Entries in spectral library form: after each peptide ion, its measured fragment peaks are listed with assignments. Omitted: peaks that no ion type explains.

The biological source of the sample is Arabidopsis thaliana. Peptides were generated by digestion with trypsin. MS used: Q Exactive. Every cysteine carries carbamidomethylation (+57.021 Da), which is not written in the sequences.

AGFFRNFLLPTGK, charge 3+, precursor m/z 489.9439
384.2259 | 20 y4-H2O,
402.2396 | 100 y4,
515.3240 | 39 y5,
582.3195 | 6 b10^2+,
596.8474 | 28 y10^2+,
628.4000 | 6 y6,
670.3837 | 28 y11^2+,
693.3459 | 25 b6,
698.8919 | 42 y12^2+,
812.4195 | 20 a7,
840.4157 | 43 b7,
925.5066 | 22 a8,
953.5029 | 55 b8
Assignment confidence: 0.99

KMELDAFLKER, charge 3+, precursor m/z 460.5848
382.2244 | 33 y6^2+,
432.2557 | 74 y3,
454.9082 | 25 precursor-NH3^3+,
496.2804 | 28 y8^2+,
527.3359 | 17 y4-H2O,
545.3437 | 99 y4,
551.8008 | 32 y9-H2O^2+,
560.8047 | 35 y9^2+,
617.3024 | 24 b5,
626.3263 | 47 y10^2+,
688.3329 | 28 b6,
692.4098 | 49 y5,
763.4440 | 47 y6,
878.4756 | 100 y7,
991.5621 | 67 y8
Assignment confidence: 0.99